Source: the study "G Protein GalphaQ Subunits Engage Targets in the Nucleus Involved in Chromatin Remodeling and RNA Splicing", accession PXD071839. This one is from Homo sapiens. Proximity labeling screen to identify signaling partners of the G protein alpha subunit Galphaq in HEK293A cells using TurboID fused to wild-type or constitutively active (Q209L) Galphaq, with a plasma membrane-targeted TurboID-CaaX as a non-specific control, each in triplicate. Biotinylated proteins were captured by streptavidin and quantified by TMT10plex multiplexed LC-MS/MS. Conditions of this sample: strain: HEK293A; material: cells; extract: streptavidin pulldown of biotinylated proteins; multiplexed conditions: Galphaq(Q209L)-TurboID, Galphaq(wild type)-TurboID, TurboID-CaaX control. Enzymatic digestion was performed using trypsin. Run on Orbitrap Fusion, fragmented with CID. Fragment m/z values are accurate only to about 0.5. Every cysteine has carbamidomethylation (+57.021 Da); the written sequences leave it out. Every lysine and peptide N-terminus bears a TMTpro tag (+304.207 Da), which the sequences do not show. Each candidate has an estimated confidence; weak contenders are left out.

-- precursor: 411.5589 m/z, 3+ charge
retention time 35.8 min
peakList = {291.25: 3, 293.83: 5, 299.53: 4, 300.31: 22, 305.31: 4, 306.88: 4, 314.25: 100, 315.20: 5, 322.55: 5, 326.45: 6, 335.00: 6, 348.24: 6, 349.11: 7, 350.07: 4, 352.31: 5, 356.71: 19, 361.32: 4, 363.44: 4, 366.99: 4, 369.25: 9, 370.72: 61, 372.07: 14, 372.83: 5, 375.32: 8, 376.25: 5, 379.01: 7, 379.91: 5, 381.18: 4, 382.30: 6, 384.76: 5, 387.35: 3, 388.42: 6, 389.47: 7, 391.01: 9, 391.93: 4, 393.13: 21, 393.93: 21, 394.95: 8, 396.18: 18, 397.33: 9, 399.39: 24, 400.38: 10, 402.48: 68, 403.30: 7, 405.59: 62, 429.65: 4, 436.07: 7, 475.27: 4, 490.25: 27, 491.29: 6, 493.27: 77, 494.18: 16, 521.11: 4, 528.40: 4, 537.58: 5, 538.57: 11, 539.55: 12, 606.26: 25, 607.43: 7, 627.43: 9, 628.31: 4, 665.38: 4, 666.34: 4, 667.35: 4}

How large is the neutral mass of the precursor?
Multiplying (m/z − 1.00728) by 3 gives a neutral mass of 1231.655 Da.

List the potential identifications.
GQHLGSSSR
ID confidence: 98%

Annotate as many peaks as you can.
314.25,b3++
349.11,y3+
370.72,b4++
372.07,y7++
399.39,b5++
405.59,prec-H2O+++
490.25,b2+
491.29,b2+ isotope
493.27,y5+
494.18,y5+ isotope
606.26,y6+
607.43,y6+ isotope
627.43,b3+
628.31,b3+ isotope

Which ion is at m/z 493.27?
Ion: y5+. m/z: 493.27. Corresponds to the last 5 residues (GSSSR), charge 1+.